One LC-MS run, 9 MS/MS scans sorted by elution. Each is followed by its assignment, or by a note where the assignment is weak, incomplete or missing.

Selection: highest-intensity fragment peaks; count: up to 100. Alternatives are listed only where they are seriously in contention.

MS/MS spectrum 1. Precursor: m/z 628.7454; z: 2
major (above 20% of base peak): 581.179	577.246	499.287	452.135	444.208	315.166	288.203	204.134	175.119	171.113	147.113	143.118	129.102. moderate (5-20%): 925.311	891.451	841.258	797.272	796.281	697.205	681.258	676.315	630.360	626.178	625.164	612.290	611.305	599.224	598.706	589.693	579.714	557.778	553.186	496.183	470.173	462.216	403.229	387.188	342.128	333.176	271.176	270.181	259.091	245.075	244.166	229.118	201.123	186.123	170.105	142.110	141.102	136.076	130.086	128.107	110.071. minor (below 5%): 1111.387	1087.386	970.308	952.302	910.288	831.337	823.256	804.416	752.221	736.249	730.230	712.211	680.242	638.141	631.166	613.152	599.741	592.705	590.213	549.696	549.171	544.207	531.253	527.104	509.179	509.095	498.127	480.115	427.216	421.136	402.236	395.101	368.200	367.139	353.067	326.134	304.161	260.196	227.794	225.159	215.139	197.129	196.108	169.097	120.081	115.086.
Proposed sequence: VAVEEVDEEGK plus an iron(III) ion in place of three protons (+52.911 Da), site not determined (prob. 90%)
Peak assignments:
y2	204.134
y5	577.246
b2	171.113
b4	452.135
a2	143.118
y1-H2O	129.102
y3-H2O	315.166
b5	581.179
y1	147.113
y4-H2O	444.208
y3	333.176
y6	676.315
y1-NH3	130.086
y4	462.216
y2-H2O	186.123
a5	553.186
b3	270.181
b6	680.242
AVE(fe) internal	353.067

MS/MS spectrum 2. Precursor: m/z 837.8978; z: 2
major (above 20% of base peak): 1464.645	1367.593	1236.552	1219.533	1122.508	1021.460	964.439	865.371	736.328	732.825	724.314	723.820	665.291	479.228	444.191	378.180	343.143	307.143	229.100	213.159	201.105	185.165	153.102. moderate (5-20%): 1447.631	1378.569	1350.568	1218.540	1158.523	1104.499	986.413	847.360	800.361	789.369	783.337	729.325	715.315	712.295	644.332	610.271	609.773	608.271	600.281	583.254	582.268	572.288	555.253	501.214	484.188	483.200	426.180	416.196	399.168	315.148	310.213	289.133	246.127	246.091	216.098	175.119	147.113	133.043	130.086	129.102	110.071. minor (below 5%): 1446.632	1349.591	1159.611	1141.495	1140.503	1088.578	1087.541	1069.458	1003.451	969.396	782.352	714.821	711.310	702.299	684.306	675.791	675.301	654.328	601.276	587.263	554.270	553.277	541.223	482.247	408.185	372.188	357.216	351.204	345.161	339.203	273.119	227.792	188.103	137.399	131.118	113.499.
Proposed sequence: none found

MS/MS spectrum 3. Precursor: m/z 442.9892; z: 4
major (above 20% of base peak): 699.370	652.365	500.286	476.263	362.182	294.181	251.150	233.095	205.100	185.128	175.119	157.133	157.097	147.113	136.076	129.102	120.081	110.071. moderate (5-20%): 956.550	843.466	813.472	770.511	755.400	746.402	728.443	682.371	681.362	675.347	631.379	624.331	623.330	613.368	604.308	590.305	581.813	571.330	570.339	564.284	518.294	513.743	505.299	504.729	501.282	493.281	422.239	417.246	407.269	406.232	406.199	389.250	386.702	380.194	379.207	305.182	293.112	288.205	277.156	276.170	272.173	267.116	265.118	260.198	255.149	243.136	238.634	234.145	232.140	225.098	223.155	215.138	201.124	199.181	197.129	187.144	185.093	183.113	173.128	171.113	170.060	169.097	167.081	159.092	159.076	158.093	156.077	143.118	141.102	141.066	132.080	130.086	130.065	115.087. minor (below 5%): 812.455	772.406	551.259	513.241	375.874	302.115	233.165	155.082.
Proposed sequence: no confident match

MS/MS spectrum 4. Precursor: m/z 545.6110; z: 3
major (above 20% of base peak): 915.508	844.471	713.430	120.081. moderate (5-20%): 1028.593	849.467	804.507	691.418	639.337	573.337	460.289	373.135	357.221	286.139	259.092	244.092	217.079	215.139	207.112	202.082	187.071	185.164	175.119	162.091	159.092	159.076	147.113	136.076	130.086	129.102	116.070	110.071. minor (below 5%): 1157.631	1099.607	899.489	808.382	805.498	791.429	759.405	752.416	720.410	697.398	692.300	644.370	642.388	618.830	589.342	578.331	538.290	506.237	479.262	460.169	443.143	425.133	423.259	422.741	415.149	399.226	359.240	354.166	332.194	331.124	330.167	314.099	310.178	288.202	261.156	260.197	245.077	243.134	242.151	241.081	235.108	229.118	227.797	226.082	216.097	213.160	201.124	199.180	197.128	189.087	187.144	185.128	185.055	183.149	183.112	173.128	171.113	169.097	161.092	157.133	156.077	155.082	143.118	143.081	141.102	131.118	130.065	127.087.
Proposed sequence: FSNEEIAMAT(-h2o)VTALR (prob. 85%)
Peak assignments:
immonium F	120.081
y9	915.508
y7	713.430
y8	844.471
a2	207.112
y1	175.119
y10	1028.593
y4	460.289
NEE internal	373.135
NE internal	244.092
EI-CO internal	215.139
SN internal	202.082
y7^2	357.221
EE internal	259.092
SNE internal	331.124
VT internal	201.124
b2	235.108
y11	1157.631
VT-CO internal	173.128
AT(-h2o)-CO internal	127.087
NE-CO internal	216.097
T(-h2o)V internal	183.112
IA-CO internal	157.133
SNEE internal	460.169
AT(-h2o) internal	155.082
IA internal	185.128
y2	288.202
y6	642.388
y3	359.240
EE-H2O internal	241.081
EI internal	243.134
NE-H2O internal	226.082
y8^2	422.741

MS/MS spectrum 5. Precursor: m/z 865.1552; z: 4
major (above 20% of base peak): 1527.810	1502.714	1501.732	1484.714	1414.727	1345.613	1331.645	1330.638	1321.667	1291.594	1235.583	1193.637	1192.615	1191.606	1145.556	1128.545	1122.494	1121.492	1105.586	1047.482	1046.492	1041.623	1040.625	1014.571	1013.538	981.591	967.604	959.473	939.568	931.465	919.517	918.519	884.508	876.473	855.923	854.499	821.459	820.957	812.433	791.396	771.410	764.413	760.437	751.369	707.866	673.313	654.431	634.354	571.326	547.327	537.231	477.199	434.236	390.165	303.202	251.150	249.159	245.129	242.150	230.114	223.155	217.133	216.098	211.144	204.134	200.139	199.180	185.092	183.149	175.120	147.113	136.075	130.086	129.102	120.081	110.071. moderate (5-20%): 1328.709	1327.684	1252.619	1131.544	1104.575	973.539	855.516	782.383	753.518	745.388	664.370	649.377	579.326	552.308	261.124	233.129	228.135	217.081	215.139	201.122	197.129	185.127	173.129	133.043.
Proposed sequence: IYC(cam)C(cam)GAGTAADTDMTTQLISSNLELHSLTTGR (prob. 90%)
Peak assignments:
immonium Y	136.075
immonium H	110.071
y7	771.410
y13^2	707.866
y14^2	764.413
y13	1414.727
y6	634.354
y9	1013.538
y8	884.508
y15^2 iso1	821.459
AGT internal	230.114
y15^2	820.957
y5	547.327
a2	249.159
y29-NH3^2	1502.714
y1	175.120
y4	434.236
y15-NH3^2	812.433
y16-NH3^2	876.473
y14	1527.810
y23^2	1252.619
y12	1327.684
immonium C(cam)	133.043

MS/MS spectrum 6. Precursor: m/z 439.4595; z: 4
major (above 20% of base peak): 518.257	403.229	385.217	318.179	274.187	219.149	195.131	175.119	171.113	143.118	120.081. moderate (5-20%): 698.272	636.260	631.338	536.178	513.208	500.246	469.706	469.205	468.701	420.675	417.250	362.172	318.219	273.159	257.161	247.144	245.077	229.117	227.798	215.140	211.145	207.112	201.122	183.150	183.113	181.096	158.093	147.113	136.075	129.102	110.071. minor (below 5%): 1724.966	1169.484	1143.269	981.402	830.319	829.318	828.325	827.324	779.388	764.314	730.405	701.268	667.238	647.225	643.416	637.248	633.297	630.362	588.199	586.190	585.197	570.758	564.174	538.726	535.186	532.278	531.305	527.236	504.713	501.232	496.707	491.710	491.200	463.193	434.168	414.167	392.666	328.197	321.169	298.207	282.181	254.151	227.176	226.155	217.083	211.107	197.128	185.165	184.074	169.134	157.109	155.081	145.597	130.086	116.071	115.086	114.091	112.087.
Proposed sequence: AVFVDLEPTVIDEVR plus an iron(III) ion in place of three protons (+52.911 Da), site not determined (prob. 90%)
Peak assignments:
immonium F	120.081
y4	518.257
a2	143.118
y2	274.187
y1	175.119
b2	171.113
b3	318.179
VF-CO internal	219.149
y3	403.229
y3-H2O	385.217
TV internal	201.122
y5	631.338
VF internal	247.144
b6	698.272
ID internal	229.117
y1-NH3	158.093
DE internal	245.077
TV-H2O internal	183.113
y4-H2O	500.246
y2-NH3	257.161
b4	417.250
y4-NH3	501.232
immonium R-NH3	112.087
y6	730.405
b7	827.324
DE-CO internal	217.083
y1-H2O	157.109

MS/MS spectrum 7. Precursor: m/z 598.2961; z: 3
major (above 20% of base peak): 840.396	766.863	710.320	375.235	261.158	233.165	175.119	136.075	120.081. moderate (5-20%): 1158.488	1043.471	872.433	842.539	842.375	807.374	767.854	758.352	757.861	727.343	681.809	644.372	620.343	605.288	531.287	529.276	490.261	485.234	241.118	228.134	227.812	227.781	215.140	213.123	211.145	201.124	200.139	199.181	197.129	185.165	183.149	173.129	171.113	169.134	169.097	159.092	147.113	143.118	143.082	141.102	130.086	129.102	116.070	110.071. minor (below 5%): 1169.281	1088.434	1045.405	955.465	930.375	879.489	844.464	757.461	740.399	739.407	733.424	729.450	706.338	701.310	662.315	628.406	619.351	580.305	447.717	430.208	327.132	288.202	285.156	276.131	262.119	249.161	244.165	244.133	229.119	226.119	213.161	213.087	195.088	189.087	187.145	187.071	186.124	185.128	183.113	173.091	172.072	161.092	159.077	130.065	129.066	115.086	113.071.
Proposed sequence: LFIGGLSFETTDDSLR + a sodium ion in place of a proton (+21.982 Da) (site open) (prob. 90%)
Peak assignments:
immonium F	120.081
y14^2	766.863
a2	233.165
y13^2	710.320
b2	261.158
y1	175.119
y3	375.235
y15^2	840.396
y4	490.261
IG-CO internal	143.118
IGG internal	228.134
LS internal	201.124
LS-CO internal	173.129
IG internal	171.113
y5	605.288
y12^2	681.809
y14-H2O^2	757.861
y14-NH3^2	758.352
y13-H2O^2	701.310
y2	288.202
y6	706.338
LS-H2O internal	183.113

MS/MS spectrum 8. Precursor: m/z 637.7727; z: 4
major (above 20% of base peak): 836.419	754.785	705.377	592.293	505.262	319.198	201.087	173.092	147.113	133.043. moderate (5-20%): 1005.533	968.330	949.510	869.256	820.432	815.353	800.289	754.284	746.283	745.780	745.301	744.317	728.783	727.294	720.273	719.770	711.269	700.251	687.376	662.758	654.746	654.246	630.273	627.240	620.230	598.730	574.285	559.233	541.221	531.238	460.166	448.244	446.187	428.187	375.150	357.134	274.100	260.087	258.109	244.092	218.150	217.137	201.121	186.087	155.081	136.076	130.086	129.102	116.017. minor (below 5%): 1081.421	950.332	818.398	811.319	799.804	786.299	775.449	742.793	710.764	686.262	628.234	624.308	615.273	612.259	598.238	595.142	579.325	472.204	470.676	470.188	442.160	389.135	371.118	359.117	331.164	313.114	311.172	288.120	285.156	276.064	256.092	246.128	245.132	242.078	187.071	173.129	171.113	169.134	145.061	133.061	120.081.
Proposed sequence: AEGSDVANAVLDGADC(cam)IM(ox)LSGETAK with a calcium ion in place of two protons (+37.947 Da) (unlocalised) (prob. 90%)
Peak assignments:
y6	592.293
y7	705.377
a2	173.092
b2	201.087
y5	505.262
y3	319.198
immonium C(cam)	133.043
y1	147.113
y2	218.150
y1-H2O	129.102
b6-H2O	541.221
b6	559.233
b8	744.317
y1-NH3	130.086
b9	815.353
AN internal	186.087
b5	460.166
GSD internal	260.087
y6-H2O	574.285
DGA internal	244.092
y2-NH3	201.121
b7	630.273
SGET internal	375.150
b8-NH3	727.294
b3	258.109
a6	531.238
y4	448.244
EG internal	187.071
GSD-H2O internal	242.078
VAN internal	285.156
GET internal	288.120
b5-H2O	442.160
GS internal	145.061
VA internal	171.113
b7-H2O	612.259

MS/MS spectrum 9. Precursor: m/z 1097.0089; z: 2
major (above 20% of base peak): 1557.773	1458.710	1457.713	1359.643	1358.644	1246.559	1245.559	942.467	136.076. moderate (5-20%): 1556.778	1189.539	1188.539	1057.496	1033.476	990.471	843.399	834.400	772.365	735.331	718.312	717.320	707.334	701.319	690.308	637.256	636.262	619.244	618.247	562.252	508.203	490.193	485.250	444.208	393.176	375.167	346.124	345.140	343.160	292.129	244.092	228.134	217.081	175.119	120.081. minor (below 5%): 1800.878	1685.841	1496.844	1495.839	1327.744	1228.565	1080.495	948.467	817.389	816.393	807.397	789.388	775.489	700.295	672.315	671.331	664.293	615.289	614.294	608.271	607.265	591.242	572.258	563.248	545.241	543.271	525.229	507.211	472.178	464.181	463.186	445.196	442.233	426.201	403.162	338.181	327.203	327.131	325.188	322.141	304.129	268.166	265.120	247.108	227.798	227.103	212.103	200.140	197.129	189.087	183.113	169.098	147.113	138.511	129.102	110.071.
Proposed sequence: AGYTDQVVIGMDVAASEFYR isolated at M+1 (prob. 35%)
Peak assignments:
y11 iso1	1246.559
y11	1245.559
y12 iso1	1359.643
y13 iso1	1458.710
y12	1358.644
y13	1457.713
immonium Y	136.076
y8	942.467
y14 iso1	1557.773
b7	735.331
y1	175.119
y7	843.399
y10 iso1	1189.539
y9	1057.496
y10	1188.539
b6	636.262
y6	772.365
TDQ internal	345.140
b5	508.203
y3	485.250
y5	701.319
b7-H2O	717.320
b6-H2O iso1	619.244
TD internal	217.081
DQ internal	244.092
b8	834.400
TDQV internal	444.208
b5-H2O	490.193
b4	393.176
immonium F	120.081
DQV internal	343.160
b6-H2O	618.247
y14	1556.778
QV internal	228.134
b4-H2O	375.167
a7	707.334
b3	292.129
y4	614.294
YT internal	265.120
a6	608.271
y2	338.181
DQVV internal	442.233
b8-H2O	816.393
YT-H2O internal	247.108
GYT-H2O internal	304.129
TDQ-H2O internal	327.131
GYT internal	322.141
TD-CO internal	189.087
QVV internal	327.203
QV-CO internal	200.140
GMDV internal	403.162

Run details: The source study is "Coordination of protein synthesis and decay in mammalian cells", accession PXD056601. The sample was prepared from Mus musculus. Digestion enzyme: trypsin. Instrument used: Orbitrap Exploris 480. Fragmentation used: HCD.